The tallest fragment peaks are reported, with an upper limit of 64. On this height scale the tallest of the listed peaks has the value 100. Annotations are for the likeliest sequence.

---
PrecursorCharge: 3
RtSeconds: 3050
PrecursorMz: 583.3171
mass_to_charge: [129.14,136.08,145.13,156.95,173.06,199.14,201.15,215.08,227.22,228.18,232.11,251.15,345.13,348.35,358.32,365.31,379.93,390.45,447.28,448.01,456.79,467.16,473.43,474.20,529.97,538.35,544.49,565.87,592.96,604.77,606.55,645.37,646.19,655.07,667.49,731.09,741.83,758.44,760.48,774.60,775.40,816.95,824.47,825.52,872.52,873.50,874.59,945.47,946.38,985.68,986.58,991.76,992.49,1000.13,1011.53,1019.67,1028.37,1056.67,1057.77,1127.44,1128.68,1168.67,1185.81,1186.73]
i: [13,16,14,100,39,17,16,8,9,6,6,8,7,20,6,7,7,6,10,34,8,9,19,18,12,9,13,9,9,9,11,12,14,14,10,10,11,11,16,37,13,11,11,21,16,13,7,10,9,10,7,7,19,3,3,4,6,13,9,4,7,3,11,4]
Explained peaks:
  645.37 y5
  758.44 y6 +L
  379.93 y6++
  872.52 y7 +N
  985.68 y8 +L
  1056.67 y9 +A
  1185.81 y10 +E
  731.09 y13++ +GSM
  774.60 y14++ +S
  201.15 b2 +VT
  345.13 b4 +SG
  129.14 y1-H2O
  1168.67 y10-NH3
  173.06 a2
  986.58 y8 iso1
  1057.77 y9 iso1
  1186.73 y10 iso1
Plausible peptides:
  VTSGSMEALNLTQLRK, probability 99%
Formula: C73H130N22O25S; Theoretical neutral mass: 1746.9298 Da; Intensity explained: 27%; Backbone bonds with an ion: 9 of 15; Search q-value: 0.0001; From protein: Liprin-alpha 4 (Ppfia4, B8QI36); Residues: 609-624; Organism: Mus musculus; Observed mass: 1746.929 Da

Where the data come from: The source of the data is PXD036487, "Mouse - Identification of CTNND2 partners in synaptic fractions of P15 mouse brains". Sample from Mus musculus. The peptides result from digestion with trypsin. Fragmentation was carried out by HCD, with Orbitrap Fusion as the instrument. Expect fragment mass errors of up to 0.5 m/z.